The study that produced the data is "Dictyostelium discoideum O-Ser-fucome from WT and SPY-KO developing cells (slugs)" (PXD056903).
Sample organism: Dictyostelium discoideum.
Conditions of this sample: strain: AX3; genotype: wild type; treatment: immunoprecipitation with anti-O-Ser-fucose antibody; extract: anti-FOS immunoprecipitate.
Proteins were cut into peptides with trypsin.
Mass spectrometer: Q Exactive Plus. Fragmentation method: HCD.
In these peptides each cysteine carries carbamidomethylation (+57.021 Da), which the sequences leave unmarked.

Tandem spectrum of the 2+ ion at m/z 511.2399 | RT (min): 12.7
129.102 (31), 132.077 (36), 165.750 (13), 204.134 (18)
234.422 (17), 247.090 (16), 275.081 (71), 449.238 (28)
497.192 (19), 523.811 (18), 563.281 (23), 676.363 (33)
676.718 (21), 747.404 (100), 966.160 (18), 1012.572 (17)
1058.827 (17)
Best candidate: NCALNTGSGK, almost certain
Calculated mass: 1020.4658 Da
Precursor mass error: -0.6 ppm
Bond coverage: 5 of 9
Termini: one end was not made by the enzyme
Annotation: y8 (747.40); b2 (275.08); y7 (676.36); y1-H2O (129.10); y5 (449.24); y6 (563.28); y2 (204.13); a2 (247.09)